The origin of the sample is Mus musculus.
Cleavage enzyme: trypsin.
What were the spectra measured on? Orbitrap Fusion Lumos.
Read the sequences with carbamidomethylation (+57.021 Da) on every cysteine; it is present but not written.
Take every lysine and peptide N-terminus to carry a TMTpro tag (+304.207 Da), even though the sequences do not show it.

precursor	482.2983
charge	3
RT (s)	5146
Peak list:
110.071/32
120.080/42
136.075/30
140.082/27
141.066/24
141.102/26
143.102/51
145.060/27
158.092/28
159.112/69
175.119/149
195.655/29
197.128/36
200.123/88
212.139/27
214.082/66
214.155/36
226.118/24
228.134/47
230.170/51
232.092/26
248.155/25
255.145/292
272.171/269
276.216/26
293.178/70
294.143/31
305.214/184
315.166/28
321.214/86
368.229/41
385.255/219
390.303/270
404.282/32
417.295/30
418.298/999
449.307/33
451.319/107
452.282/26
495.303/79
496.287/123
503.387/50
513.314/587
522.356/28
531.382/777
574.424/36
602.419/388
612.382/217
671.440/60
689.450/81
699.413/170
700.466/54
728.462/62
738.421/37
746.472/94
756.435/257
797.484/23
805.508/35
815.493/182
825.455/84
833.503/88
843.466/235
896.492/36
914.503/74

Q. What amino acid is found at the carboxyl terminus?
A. Arginine, R.

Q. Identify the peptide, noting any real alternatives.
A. ILASGSVQLPR, confident

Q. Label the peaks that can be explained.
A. {"418.30": "b1", "531.38": "b2", "513.31": "y4", "602.42": "b3", "255.15": "y2-NH3", "390.30": "a1", "272.17": "y2", "756.44": "y7", "843.47": "y8", "385.26": "y3", "612.38": "y5", "305.21": "intact tag", "815.49": "b6-H2O", "699.41": "y6", "175.12": "y1", "496.29": "y4-NH3", "746.47": "b5", "833.50": "b6", "825.46": "y8-H2O", "689.45": "b4", "495.30": "y4-H2O", "914.50": "y9", "214.08": "internal SGS-H2O", "728.46": "b5-H2O", "671.44": "b4-H2O", "503.39": "a2", "228.13": "internal VQ", "368.23": "y3-NH3", "738.42": "y7-H2O", "574.42": "a3", "896.49": "y9-H2O", "805.51": "a6", "315.17": "internal SVQ", "158.09": "y1-NH3", "145.06": "internal SG", "232.09": "internal SGS"}

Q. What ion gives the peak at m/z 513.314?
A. m/z 513.314 = y4; the last 4 residues (QLPR), charge 1+.